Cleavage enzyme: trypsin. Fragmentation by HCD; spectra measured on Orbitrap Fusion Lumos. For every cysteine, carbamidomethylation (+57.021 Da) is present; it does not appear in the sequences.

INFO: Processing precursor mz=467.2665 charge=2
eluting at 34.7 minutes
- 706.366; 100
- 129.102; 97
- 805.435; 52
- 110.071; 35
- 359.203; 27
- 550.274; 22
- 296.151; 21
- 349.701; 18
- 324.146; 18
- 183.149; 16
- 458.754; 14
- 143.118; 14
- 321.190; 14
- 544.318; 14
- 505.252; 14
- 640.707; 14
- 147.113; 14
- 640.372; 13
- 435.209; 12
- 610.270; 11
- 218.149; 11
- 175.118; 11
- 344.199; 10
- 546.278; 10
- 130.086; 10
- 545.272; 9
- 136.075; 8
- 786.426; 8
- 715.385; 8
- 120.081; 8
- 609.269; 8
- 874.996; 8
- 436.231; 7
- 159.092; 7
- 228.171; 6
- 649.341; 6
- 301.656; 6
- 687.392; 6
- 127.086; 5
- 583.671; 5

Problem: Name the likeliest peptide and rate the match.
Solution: KVGVNGFGR
Confidence: confident, 99%

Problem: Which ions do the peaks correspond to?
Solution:
120.081 → F immonium
175.118 → y1
228.171 → b2
436.231 → y4
458.754 → prec-NH3(2+)
550.274 → y5
649.341 → y6
706.366 → y7
805.435 → y8

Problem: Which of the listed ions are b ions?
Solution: b2.

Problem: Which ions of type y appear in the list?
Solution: y1, y4, y5, y6, y7 and y8.

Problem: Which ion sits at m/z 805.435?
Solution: The m/z 805.435 peak is y8, meaning the last 8 residues (VGVNGFGR), charge 1+.